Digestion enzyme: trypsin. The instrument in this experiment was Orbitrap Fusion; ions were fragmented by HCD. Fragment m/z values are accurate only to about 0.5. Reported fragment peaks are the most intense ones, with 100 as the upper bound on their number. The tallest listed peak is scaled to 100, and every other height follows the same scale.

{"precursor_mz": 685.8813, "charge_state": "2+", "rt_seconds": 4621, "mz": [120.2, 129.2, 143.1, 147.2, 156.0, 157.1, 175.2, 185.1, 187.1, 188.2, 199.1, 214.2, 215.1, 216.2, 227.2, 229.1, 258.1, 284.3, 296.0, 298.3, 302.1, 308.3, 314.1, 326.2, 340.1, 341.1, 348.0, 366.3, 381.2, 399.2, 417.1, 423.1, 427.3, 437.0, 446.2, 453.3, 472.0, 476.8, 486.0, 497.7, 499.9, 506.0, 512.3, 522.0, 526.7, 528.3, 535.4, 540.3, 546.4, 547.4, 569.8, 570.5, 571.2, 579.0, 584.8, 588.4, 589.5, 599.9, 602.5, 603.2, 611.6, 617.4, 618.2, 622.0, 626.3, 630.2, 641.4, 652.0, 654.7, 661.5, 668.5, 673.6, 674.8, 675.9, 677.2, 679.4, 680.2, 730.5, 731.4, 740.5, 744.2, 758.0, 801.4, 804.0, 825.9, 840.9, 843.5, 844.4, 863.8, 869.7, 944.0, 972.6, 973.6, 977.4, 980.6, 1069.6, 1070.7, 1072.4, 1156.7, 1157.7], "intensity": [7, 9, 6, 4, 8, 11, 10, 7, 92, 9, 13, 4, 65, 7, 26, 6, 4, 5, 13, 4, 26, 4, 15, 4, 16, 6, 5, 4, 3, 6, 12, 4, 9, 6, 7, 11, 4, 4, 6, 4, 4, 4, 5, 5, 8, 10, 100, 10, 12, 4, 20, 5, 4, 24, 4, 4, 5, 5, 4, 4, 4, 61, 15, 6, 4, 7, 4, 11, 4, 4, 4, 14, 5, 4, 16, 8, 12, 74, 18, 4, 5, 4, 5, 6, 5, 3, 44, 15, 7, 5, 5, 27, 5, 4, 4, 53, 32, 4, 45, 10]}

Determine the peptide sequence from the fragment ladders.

Converting the precursor at m/z 685.8813 (2+) to neutral mass gives 1369.748 Da.

y ions, from the C-terminus, starting at water plus a proton (19.018):
y1 175.2: +156.2 = R
y3 417.1: +241.9 = a mass that would fit E + L/I, or K/Q + N
y4 546.4: +129.3 = E
y5 617.4: +71.0 = A
y6 730.5: +113.1 = L/I
y7 843.5: +113.0 = L/I
y8 972.6: +129.1 = E
y9 1069.6: +97.0 = P
y10 1156.7: +87.1 = S
End of the y ladder to MH+: 214.1 = a mass that would fit D + V, or L/I + T

Series: b; read from: N-terminus; start: a proton (1.007):
b2 215.1: +214.1 = a mass that would fit D + V, or L/I + T
b3 302.1: +87.0 = S
b5 528.3: +226.2 = a mass that would fit E + P, or L/I + L/I
b6 641.4: +113.1 = L/I

These singly charged ions give only part of the sequence: (214.1 Da)SPELLAE(241.9 Da)R. Any L could be I.

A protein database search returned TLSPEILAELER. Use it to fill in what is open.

TL accounts for the 214.1 gap (calc. 214.132).
LE accounts for the 241.9 gap (calc. 242.127).
The whole peptide comes to 1369.745 Da, against 1369.748 measured.

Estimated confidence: confident
Peak identities:
175.2: y1
417.1: y3
546.4: y4
617.4: y5
730.5: y6
843.5: y7
972.6: y8
1069.6: y9
535.4: y9^2
1156.7: y10
579.0: y10^2
215.1: b2
302.1: b3
528.3: b5
641.4: b6
157.1: y1-H2O
284.3: b3-H2O
381.2: b4-H2O
187.1: a2
677.2: precursor-H2O^2
547.4: y4 13C
618.2: y5 13C
731.4: y6 13C
844.4: y7 13C
973.6: y8 13C
1070.7: y9 13C
1157.7: y10 13C